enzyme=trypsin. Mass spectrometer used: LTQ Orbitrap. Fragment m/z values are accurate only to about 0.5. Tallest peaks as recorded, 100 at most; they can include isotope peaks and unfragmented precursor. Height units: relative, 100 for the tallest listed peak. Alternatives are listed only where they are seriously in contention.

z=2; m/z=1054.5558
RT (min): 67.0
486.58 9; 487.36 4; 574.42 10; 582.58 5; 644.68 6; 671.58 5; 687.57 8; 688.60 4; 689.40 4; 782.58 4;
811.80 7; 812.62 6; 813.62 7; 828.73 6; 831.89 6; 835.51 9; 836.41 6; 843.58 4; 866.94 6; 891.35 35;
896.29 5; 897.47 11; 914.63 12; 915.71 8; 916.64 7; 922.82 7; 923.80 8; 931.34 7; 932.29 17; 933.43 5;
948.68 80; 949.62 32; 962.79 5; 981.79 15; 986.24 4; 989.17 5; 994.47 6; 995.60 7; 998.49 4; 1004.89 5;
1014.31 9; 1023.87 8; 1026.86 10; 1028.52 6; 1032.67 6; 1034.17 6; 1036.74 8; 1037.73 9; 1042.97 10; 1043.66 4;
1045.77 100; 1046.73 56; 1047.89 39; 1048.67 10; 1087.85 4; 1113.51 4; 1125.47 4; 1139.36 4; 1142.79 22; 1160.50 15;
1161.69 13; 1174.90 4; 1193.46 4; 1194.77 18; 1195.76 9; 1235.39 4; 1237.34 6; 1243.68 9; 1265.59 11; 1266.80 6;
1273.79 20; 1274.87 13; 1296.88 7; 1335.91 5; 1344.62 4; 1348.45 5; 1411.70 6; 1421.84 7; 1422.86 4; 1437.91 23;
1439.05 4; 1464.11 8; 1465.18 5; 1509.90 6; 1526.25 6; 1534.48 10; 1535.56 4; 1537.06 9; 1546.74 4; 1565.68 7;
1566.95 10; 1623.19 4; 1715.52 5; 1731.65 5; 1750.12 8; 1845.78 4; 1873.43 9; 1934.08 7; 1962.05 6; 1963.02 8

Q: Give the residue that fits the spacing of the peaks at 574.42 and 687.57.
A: The peaks are 113.15 apart, matching leucine or isoleucine (L/I) with residue mass 113.08.

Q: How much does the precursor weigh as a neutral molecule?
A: In daltons, 2107.097, from (m/z − 1.00728) × 2.

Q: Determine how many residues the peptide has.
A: Its length is 21 residues.

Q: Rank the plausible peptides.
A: LVDTNGAGDAFVGGFLSQLVK
Est. probability: 99%

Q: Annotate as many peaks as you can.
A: 1045.77 p-H2O++, 948.68 y9, 891.35 y18++ or y8, 949.62 y9 M+1, 1437.91 y14, 1142.79 b12-H2O, 1194.77 y11, 1160.50 b12, 1161.69 b12 M+1, 914.63 b10, 897.47 b10-NH3, 1265.59 y12, 574.42 y5, 1195.76 y11 M+1, 915.71 b10 M+1, 687.57 y6, 1963.02 b20 M+1, 1750.12 b18, 1934.08 a20, 1421.84 b15, 1962.05 b20, 671.58 b7, 1422.86 b15 M+1, 1439.05 y14 M+1, 688.60 y6 M+1, 843.58 b9, 1043.66 b11-H2O

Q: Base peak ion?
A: m/z 1045.77 is identified as p-H2O++, representing the whole peptide after loss of water.

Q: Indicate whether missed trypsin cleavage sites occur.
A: None were missed.

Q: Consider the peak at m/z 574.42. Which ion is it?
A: m/z 574.42 = y5; the last 5 residues (SQLVK), charge 1+.